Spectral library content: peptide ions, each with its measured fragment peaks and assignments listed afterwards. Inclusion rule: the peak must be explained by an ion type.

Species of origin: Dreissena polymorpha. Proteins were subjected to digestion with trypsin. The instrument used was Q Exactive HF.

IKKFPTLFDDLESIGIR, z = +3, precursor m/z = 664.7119
143.12 (61) = internal IG-CO
158.09 (106) = y1-NH3
171.11 (113) = internal IG
173.13 (109) = internal SI-CO
175.12 (361) = y1
181.10 (62) = internal PT-H2O
187.14 (62) = internal TL-CO
197.13 (105) = internal TL-H2O
199.11 (107) = internal PT
201.12 (213) = internal SI
215.14 (102) = internal TL
229.12 (99) = internal DL
233.16 (447) = internal LF-CO
242.19 (95) = b2
261.16 (221) = internal LF
294.18 (136) = internal PTL-H2O
312.19 (60) = internal PTL
328.20 (109) = y3-NH3
345.22 (413) = y3
378.13 (155) = internal FDD
458.31 (193) = y4
459.26 (348) = internal FPTL
517.34 (160) = b4
545.34 (890) = y5
574.29 (60) = y10-NH3^2+
656.37 (146) = y6-H2O
674.38 (999) = y6
689.31 (62) = internal PTLFDD
715.45 (112) = b6
787.47 (433) = y7
885.48 (154) = y8-NH3
902.49 (469) = y8
1017.52 (716) = y9
1164.59 (461) = y10
1205.65 (129) = b10
1277.68 (95) = y11
1475.76 (98) = y13
Probability correct: 99%